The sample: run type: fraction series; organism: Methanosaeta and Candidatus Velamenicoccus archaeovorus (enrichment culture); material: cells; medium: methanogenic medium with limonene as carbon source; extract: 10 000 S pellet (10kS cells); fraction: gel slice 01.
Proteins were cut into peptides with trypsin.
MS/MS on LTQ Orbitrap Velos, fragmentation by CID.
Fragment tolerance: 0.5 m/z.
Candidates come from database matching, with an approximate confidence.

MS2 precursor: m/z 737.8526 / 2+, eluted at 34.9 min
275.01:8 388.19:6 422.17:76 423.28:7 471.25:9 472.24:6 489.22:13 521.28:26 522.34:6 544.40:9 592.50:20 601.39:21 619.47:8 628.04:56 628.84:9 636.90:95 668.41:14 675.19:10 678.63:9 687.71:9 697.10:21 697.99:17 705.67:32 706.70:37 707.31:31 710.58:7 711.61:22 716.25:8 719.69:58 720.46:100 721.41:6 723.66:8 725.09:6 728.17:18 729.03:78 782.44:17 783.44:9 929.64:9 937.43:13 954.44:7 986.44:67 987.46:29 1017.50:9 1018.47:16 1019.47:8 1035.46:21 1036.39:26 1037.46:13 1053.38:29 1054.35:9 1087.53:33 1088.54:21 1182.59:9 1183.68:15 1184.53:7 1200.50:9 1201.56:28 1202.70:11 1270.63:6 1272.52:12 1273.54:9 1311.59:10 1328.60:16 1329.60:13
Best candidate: TTANTGM[Oxidation]NFVFQK (very strong)
Mods: oxidation on M7 | Formula: C64H99N17O21S | Theoretical neutral mass: 1473.6922 Da | Matched intensity: 59% | Bonds covered: 10 of 12 | Peptide ends: one end was not made by the enzyme | Residues whose order the peaks leave open: G6-M7
Assigned peaks: 636.90: y11++, 729.03: precursor-H2O++, 422.17: y3, 986.44: y8, 1087.53: y9, 987.46: y8 isotope, 1053.38: b10, 1201.56: y10, 521.28: y4, 1036.39: b10-NH3, 1035.46: b10-H2O, 1088.54: y9 isotope, 601.39: y10++, 782.44: y6, 1328.60: b12, 668.41: y5, 1037.46: b10-NH3 isotope, 937.43: b9-NH3, 1329.60: b12 isotope, 489.22: b5, 1272.52: y11, 1202.70: y10 isotope, 675.19: b7-H2O, 1311.59: b12-NH3, 1054.35: b10 isotope, 1182.59: b11-H2O, 783.44: y6 isotope, 1200.50: b11, 1273.54: y11 isotope, 471.25: b5-H2O, 544.40: y9++, 275.01: y2, 954.44: b9, 423.28: y3 isotope, 388.19: b4, 522.34: y4 isotope